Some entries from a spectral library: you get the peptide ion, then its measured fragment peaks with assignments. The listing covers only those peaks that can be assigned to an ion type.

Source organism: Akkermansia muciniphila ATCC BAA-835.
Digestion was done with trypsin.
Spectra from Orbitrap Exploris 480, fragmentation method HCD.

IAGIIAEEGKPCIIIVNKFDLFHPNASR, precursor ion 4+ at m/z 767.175
102.055,16 [E immonium]
110.071,28 [H immonium]
120.081,31 [F immonium]
157.133,58 [a2]
175.119,20 [y1]
185.129,59 [b2]
186.123,24 [int GK]
199.180,77 [int II-CO]
201.088,13 [int AE]
227.176,36 [int II]
242.150,94 [b3]
284.197,13 [int GII]
327.239,74 [a4]
355.234,61 [b4]
471.246,13 [y8^2]
544.284,97 [y5]
666.350,13 [y11^2]
681.343,34 [y6]
695.376,12 [y18^3]
695.709,22 [y18^3 isotope]
696.386,18 [b14-NH3^2]
723.367,39 [y12^2]
762.920,17 [precursor-NH3^4]
772.901,28 [y13^2]
828.425,41 [y7]
829.439,38 [y14^2]
843.115,23 [y22^3]
854.464,36 [b9]
866.792,74 [y23^3]
885.985,18 [y15^2]
904.483,84 [y24^3]
935.498,17 [b26^3]
941.490,25 [y8]
942.190,46 [y25^3]
961.190,39 [y26^3]
961.520,76 [y26^3 isotope]
984.853,27 [y27^3]
985.529,46 [y17-NH3^2]
994.029,14 [y17^2]
1034.047,12 [y18-NH3^2]
1042.563,100 [y18^2]
1056.527,27 [y9]
1135.118,21 [y20^2]
1203.605,41 [y10]
Probability correct: 0.99

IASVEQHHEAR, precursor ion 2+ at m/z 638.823
101.070,2 [Q immonium]
110.071,3 [H immonium]
157.133,25 [a2]
159.076,2 [int AS]
159.113,10 [int SV-CO]
175.119,12 [y1]
185.128,32 [b2]
187.108,6 [int SV]
246.156,38 [y2]
254.150,19 [b3-H2O]
258.110,3 [int EQ]
272.160,24 [b3]
316.150,3 [int SVE]
325.162,5 [y5^2]
343.233,7 [a4]
353.217,9 [b4-H2O]
371.225,3 [b4]
375.198,23 [y3]
380.185,5 [y6-H2O^2]
380.678,6 [y6-NH3^2]
387.187,9 [int ASVE]
389.192,4 [y6^2]
444.708,13 [y7-H2O^2]
453.712,21 [y7^2]
482.258,3 [b5-H2O]
494.732,2 [y8-NH3^2]
495.233,4 [y4-NH3]
500.271,5 [b5]
503.246,22 [y8^2]
512.257,64 [y4]
537.760,11 [y9-H2O^2]
538.254,11 [y9-NH3^2]
546.762,100 [y9^2]
573.277,12 [y10-H2O^2]
573.771,11 [y10-NH3^2]
582.281,92 [y10^2]
610.318,3 [b6-H2O]
628.327,3 [b6]
629.816,23 [precursor-H2O^2]
630.313,25 [precursor-NH3^2]
632.289,3 [y5-NH3]
649.315,63 [y5]
737.396,7 [a7]
747.383,3 [b7-H2O]
748.361,2 [b7-NH3]
759.360,4 [y6-H2O]
760.346,7 [y6-NH3]
765.387,12 [b7]
777.374,48 [y6]
874.455,3 [a8]
888.407,5 [y7-H2O]
889.396,6 [y7-NH3]
902.451,9 [b8]
906.417,80 [y7]
1005.487,17 [y8]
1031.487,17 [b9]
1074.512,4 [y9-H2O]
1075.498,5 [y9-NH3]
1092.517,63 [y9]
1102.530,5 [b10]
1163.556,19 [y10]
Probability correct: 0.99

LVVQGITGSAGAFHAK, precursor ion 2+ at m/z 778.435
101.071,5 [Q immonium]
110.071,5 [H immonium]
129.102,18 [y1-H2O]
147.113,4 [y1]
171.150,6 [int VV-CO]
185.165,32 [a2]
186.087,6 [int QG]
199.144,5 [int VV]
200.139,4 [y2-H2O]
209.103,2 [int HA]
213.160,58 [b2]
218.150,7 [y2]
228.134,21 [int VQ]
285.157,15 [int VQG]
299.171,11 [int QGI]
312.228,13 [b3]
327.204,4 [int VVQ]
355.208,17 [y3]
398.241,10 [int VQGI]
440.289,5 [b4]
469.313,3 [a5]
473.740,3 [y10^2]
480.281,3 [b5-NH3]
497.309,14 [b5]
502.278,10 [y4]
558.792,3 [y12^2]
573.316,3 [y5]
582.401,4 [a6]
610.395,4 [b6]
613.817,15 [y13-H2O^2]
614.312,15 [y13-NH3^2]
622.822,11 [y13^2]
630.336,14 [y6]
672.356,16 [y14^2]
701.375,13 [y7]
788.407,13 [y8]
845.428,49 [y9]
928.466,4 [y10-H2O]
946.474,100 [y10]
1059.559,22 [y11]
1098.565,6 [y12-H2O]
1116.579,87 [y12]
1227.614,20 [y13-NH3]
1244.636,20 [y13]
1343.707,16 [y14]
Probability correct: 0.99

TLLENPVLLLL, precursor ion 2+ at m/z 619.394
132.102,37 [y1]
187.144,63 [a2]
197.129,7 [b2-H2O]
212.104,5 [int NP]
215.139,44 [b2]
227.176,28 [y2-H2O]
243.135,7 [int LE]
245.186,88 [y2]
310.212,16 [b3-H2O]
311.171,15 [int NPV]
328.222,15 [b3]
340.260,6 [y3-H2O]
357.177,10 [int LEN]
423.297,17 [int PVLL]
457.263,10 [b4]
536.382,11 [int PVLLL]
553.295,22 [b5-H2O]
554.286,10 [b5-NH3]
571.307,28 [b5]
651.329,8 [b6-NH3]
668.358,28 [b6]
749.420,26 [b7-H2O]
750.396,20 [b7-NH3]
767.428,73 [b7]
852.521,12 [a8]
862.503,42 [b8-H2O]
863.490,26 [b8-NH3]
880.514,100 [b8]
892.550,8 [y8-H2O]
965.600,8 [a9]
975.588,15 [b9-H2O]
976.570,10 [b9-NH3]
993.601,27 [b9]
Probability correct: 0.99

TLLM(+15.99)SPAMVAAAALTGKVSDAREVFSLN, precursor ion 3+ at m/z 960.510
120.081,68 [F immonium]
187.144,63 [a2]
214.119,14 [int AAA]
215.140,79 [b2]
254.150,17 [int LTG-H2O]
272.161,17 [int LTG]
328.224,31 [b3]
475.258,22 [b4]
889.483,16 [y17^2]
935.493,31 [y8]
942.484,16 [b9-H2O]
951.497,25 [y19-H2O^2]
954.498,22 [precursor-H2O^3]
973.018,16 [b20^2]
1001.531,27 [y20-NH3^2]
1010.056,17 [y20^2]
1050.532,14 [y9]
1075.560,15 [y21^2]
1086.594,14 [b22^2]
1151.102,19 [b23^2]
1159.616,85 [y23^2]
1194.626,39 [y24-NH3^2]
1203.127,100 [y24^2]
1236.606,16 [y11]
1244.653,19 [b13]
1276.651,42 [y25^2]
1333.193,19 [y26^2]
1421.747,16 [y13]
1522.777,14 [y14]
Probability correct: 0.99

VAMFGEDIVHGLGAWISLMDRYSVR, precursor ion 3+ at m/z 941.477
104.053,30 [M immonium]
120.081,21 [F immonium]
143.118,12 [a2]
171.113,32 [b2]
175.119,29 [y1]
302.154,21 [b3]
340.695,19 [y5^2]
680.387,11 [y5]
750.312,12 [b7]
777.396,12 [y13^2]
792.395,41 [b15^2]
841.100,35 [y22^3]
862.452,60 [y15^2]
884.777,37 [y23^3]
908.456,25 [y7-H2O]
930.982,87 [y16^2]
980.513,58 [y17^2]
1037.061,24 [y18^2]
1094.570,33 [y19^2]
1108.568,89 [y9-H2O]
1109.565,100 [y9-H2O isotope]
1159.093,11 [y20^2]
1159.594,20 [y20^2 isotope]
1187.606,69 [y21^2]
1221.648,27 [y10-H2O]
1222.649,36 [y10-H2O isotope]
1261.142,49 [y22^2]
1326.670,18 [b13]
Probability correct: 0.99